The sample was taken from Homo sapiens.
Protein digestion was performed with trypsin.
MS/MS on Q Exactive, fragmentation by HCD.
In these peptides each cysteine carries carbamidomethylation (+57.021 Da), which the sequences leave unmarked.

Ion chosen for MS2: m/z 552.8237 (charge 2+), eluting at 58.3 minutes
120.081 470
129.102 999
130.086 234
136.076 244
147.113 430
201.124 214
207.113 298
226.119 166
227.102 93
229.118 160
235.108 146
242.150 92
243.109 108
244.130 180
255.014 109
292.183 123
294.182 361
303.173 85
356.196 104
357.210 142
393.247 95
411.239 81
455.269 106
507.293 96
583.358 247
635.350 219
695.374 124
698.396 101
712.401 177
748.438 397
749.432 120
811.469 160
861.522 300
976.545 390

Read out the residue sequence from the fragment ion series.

The precursor ion at m/z 552.8237 carries charge 2+, so its neutral mass is 1103.633 Da.

y series, read from the C-terminus, starting from water plus a proton (19.018):
y1 147.113: +128.095 = K
y2 294.182: +147.069 = F
y3 393.247: +99.065 = V
y4 507.293: +114.046 = N
y5 635.350: +128.057 = Q
y6 748.438: +113.088 = L/I
y7 861.522: +113.084 = L/I
y8 976.545: +115.023 = D
From: last y ion; to: whole peptide (MH+); difference: 128.10 = K

Reading from the N-terminal end, the b series starts at a proton (1.007):
b2 244.130: +243.123 = perhaps D + K, or R + S (order unknown)
b3 357.210: +113.080 = L/I
b 712.401: +355.191 = an open gap
b 811.469: +99.068 = V
From the last b ion to the whole peptide (MH+, less water): 275.16 = perhaps F + K (order unknown)

Sequence matched: KDILQNVFK (theoretical mass 1103.634 Da). The steps do not tell L from I, so the letters chosen there are not shown by the ladders.

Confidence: very strong, 99%
Annotation:
- 120.08: immonium F
- 129.10: y(1)-H2O
- 130.09: y(1)-NH3
- 147.11: y(1)
- 201.12: internal DI-CO
- 226.12: b(2)-H2O
- 227.10: b(2)-NH3
- 229.12: internal DI
- 242.15: internal LQ
- 243.11: internal QN
- 244.13: b(2)
- 294.18: y(2)
- 356.20: internal LQN
- 357.21: b(3)
- 393.25: y(3)
- 507.29: y(4)
- 635.35: y(5)
- 695.37: b(6)-NH3
- 712.40: b(6)
- 748.44: y(6)
- 811.47: b(7)
- 861.52: y(7)
- 976.55: y(8)